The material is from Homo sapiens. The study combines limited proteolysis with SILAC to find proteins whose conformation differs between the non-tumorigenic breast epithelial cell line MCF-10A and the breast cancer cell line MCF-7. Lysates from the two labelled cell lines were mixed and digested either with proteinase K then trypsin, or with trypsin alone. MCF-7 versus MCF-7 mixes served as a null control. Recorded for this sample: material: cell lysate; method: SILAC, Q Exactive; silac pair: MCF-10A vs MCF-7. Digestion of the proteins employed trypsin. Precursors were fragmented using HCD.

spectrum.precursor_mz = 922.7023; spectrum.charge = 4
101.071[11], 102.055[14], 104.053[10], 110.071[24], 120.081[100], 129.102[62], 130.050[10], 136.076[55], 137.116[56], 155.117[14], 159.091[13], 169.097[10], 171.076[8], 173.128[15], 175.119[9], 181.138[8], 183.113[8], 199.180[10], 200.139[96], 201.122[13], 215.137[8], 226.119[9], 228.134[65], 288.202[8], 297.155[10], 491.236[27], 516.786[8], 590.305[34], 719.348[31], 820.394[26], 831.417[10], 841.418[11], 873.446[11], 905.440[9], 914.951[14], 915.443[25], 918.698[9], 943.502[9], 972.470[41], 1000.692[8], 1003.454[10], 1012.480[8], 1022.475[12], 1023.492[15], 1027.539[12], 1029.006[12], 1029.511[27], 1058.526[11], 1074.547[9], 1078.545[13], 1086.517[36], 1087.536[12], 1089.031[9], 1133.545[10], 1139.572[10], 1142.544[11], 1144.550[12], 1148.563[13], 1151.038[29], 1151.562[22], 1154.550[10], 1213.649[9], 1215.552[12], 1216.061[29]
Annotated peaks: imm(Q) at 101.071; imm(E) at 102.055; imm(M) at 104.053; imm(F) at 120.081; int(LS-28) at 173.128; y1 at 175.119; int(LS-18) at 183.113; a2 at 200.139; int(LS) at 201.122; b2 at 228.134; b3-18 at 297.155; y4 at 491.236; y5 at 590.305; y6 at 719.348; y7 at 820.394; y14^2 at 841.418; y15^2 at 914.951; y16^2 at 972.470; y17^2 at 1029.006; y17^2 M+1 at 1029.511; y18^2 at 1086.517; y19^2 at 1151.038; y20^2 at 1215.552; y20^2 M+1 at 1216.061
Candidate sequences:
1) NLSTATKNLDSLEEDLDFLRDQFTTTEVNMAR (confidence 90%)
Molecular formula: C156H251N43O58S; Error: +1.8 ppm; Intensity explained: 53%; Organism: Homo sapiens; Order not fixed by the main ion series: N1-L2, S3-L12, L19-T25, N29-A31